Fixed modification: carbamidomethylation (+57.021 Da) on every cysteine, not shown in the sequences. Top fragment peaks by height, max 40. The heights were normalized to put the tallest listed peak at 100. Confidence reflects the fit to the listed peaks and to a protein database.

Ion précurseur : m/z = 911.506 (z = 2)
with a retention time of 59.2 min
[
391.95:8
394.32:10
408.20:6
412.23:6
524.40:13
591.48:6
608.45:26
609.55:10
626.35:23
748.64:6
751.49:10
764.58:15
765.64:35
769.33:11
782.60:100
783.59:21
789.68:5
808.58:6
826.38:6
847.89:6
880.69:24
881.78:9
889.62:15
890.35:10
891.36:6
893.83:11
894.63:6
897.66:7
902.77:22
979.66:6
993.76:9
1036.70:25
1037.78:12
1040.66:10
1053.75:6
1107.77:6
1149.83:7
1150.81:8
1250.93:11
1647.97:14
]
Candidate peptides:
* LMYFTLGVDQLPLRR [99%]
Modified residues: none
Formula: C84H136N22O21S
Calculated monoisotopic mass: 1820.9971 Da
Matched intensity: 71%
Bond coverage: 7 of 14
From protein: Uncharacterized protein (Tb07.13M20.50, Q57YD4)
Organism: Trypanosoma brucei
Residues whose order the peaks leave open: L1-M2, F4-L6, Q10-R14
Identified fragments: 408.20: b3; 524.40: y4-NH3; 751.49: b6-H2O; 764.58: y6-H2O; 765.64: y6-NH3; 769.33: b6; 782.60: y6; 783.59: y6 isotope; 789.68: y13++; 808.58: b7-H2O; 826.38: b7; 880.69: y7-NH3; 881.78: y7-NH3 isotope; 897.66: y7; 902.77: p-H2O++; 979.66: y8-NH3; 1036.70: y9-NH3; 1037.78: y9-NH3 isotope; 1040.66: b9; 1053.75: y9; 1149.83: y10-NH3; 1150.81: b10-H2O; 1250.93: y11-NH3; 1647.97: b14

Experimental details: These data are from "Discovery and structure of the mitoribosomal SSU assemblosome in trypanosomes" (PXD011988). Species of origin: Trypanosoma brucei brucei TREU927. The sample: strain: TREU927; material: affinity-purified mitoribosomal small subunit assembly intermediate. The proteins underwent trypsin digestion. Recorded on LTQ Orbitrap Elite. Fragment masses are of low resolution, good to about 0.5 m/z.